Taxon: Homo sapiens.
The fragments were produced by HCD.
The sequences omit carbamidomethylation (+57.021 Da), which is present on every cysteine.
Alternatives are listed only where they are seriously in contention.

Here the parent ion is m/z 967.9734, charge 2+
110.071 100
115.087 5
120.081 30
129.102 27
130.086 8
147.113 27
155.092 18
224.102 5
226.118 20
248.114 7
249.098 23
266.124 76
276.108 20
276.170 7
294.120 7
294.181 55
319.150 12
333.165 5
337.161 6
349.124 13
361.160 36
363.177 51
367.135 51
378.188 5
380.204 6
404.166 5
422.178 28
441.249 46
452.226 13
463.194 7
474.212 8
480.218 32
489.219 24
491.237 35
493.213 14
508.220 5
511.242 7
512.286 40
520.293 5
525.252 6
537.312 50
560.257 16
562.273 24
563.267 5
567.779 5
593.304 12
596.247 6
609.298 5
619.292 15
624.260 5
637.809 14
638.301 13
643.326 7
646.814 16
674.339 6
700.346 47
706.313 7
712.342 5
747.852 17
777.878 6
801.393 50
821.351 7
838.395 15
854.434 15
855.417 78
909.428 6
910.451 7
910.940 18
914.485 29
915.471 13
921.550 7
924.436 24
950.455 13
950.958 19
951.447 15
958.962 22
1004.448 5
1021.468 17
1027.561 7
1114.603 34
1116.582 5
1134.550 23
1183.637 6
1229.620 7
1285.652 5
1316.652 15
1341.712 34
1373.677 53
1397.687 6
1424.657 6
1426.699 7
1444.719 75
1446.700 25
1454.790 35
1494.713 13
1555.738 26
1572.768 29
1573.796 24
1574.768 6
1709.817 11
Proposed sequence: PQHQAGSDSLLTGMAFFK (0.99)
PTMs: none
Calculated mass: 1933.9356 Da
Share of listed intensity explained: 63%
Cleavages seen: 16 of 17
Protein match: CCR4-NOT transcription complex subunit 7 (CNOT7, Q9UIV1)
Protein's organism: Homo sapiens
Precursor neutral mass: 1933.932 Da
Ions assigned: immonium H = 110.071 | immonium F = 120.081 | y1-18 = 129.102 | y1-17 = 130.086 | y1 = 147.113 | b2 = 226.118 | internal-QH = 266.124 | y2-18 = 276.170 | y2 = 294.181 | internal-HQA = 337.161 | b3 = 363.177 | y3 = 441.249 | b4-17 = 474.212 | b4 = 491.237 | b10(2+) = 511.242 | y4 = 512.286 | b5 = 562.273 | b11(2+) = 567.779 | b12-18(2+) = 609.298 | b6 = 619.292 | b13-18(2+) = 637.809 | b13-17(2+) = 638.301 | y5 = 643.326 | b13(2+) = 646.814 | y6 = 700.346 | b14(2+) = 712.342 | b15(2+) = 747.852 | y15-18(2+) = 777.878 | y7 = 801.393 | b8 = 821.351 | y16(2+) = 855.417 | y17-18(2+) = 910.451 | y17-17(2+) = 910.940 | y8 = 914.485 | precursor-18(2+) = 958.962 | b10-17 = 1004.448 | b10 = 1021.468 | y9 = 1027.561 | y10 = 1114.603 | b11 = 1134.550 | y11 = 1229.620 | y12 = 1316.652 | y13 = 1373.677 | y14-18 = 1426.699 | y14 = 1444.719 | b15 = 1494.713 | y15-17 = 1555.738 | y15 = 1572.768 | y16 = 1709.817